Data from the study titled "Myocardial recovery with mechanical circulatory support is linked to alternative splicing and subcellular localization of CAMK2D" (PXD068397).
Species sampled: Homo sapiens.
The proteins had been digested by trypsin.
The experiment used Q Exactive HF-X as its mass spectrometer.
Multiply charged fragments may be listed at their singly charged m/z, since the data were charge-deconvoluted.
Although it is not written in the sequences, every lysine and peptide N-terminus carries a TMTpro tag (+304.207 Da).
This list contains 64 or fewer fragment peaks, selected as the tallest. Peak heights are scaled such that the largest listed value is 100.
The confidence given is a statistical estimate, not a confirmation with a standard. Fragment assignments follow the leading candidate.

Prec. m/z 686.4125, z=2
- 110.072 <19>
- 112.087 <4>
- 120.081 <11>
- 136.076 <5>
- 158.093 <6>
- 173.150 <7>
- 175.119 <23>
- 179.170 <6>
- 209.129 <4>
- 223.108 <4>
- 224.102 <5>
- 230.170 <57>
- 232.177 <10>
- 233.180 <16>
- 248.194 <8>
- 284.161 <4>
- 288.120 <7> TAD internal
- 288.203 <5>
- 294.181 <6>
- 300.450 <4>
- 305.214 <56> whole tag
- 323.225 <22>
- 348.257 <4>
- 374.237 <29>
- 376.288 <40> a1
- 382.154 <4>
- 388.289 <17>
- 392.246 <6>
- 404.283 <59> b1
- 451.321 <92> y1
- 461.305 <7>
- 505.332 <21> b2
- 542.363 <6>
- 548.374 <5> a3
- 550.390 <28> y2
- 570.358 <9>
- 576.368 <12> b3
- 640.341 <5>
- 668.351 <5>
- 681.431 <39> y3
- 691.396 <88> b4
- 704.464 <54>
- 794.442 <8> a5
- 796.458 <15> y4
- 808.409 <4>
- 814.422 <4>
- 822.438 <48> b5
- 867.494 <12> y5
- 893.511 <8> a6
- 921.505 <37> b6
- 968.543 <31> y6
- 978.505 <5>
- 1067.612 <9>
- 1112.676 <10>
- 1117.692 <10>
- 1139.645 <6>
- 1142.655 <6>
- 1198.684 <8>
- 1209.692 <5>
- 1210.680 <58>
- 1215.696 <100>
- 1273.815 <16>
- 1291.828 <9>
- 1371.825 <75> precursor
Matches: {"VTADMVK": 0.99}
Modified residues: only the fixed ones | Intensity explained: 52% | Backbone bonds with an ion: 6 of 6 | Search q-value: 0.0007 | Protein match: Laminin subunit beta-1 (LAMB1, P07942) | Location: 1590-1596